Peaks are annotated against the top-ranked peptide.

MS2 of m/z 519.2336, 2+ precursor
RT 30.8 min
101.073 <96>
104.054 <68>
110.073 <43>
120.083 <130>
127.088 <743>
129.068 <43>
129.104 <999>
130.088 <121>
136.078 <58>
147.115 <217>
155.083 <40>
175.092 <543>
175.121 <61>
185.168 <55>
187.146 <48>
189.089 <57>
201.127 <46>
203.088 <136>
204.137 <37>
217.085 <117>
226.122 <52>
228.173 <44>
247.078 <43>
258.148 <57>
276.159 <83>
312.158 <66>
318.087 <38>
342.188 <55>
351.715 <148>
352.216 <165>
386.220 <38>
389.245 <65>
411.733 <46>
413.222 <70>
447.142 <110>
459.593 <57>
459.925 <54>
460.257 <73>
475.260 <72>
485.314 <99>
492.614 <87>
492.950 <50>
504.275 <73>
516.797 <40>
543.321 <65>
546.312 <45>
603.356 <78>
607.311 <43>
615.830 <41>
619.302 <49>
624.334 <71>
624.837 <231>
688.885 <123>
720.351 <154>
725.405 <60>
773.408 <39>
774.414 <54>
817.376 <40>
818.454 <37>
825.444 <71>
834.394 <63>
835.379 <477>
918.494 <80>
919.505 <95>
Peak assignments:
147.115 → y1 +K
276.159 → y2 +E
389.245 → y3 +I
504.275 → y4 +D
619.302 → y5 +N[Deamidated]
720.351 → y6 +T
835.379 → y7 +D
203.088 → b2 +AM
129.104 → y1-18
130.088 → y1-17
258.148 → y2-18
817.376 → y7-18
175.092 → a2
447.142 → internal DTN[Deamidated]D
104.054 → immonium M
Interpretation: AMDTN[Deamidated]DIEK, firm, 99%
Modifications: deamidation on N5
Elemental formula: C41H68N10O19S
Calculated monoisotopic mass: 1036.4383 Da
Precursor mass error: +13.8 ppm
Matched intensity: 44%
Cleavages seen: 7 of 8
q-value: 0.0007
Precursor neutral mass: 1036.453 Da
Residues the ladder does not order: A1-M2

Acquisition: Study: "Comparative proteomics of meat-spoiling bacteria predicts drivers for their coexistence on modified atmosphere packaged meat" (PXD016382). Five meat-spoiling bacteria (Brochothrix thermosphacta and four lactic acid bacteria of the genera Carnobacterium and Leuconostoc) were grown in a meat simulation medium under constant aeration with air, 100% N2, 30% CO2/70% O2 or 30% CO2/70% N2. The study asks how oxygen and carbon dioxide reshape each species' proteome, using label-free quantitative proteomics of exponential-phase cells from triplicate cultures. Sample details: material: bacterial cells; medium: meat simulation medium; time: exponential growth phase. enzyme=trypsin. MS instrument: Q Exactive HF-X | fragmentation: HCD.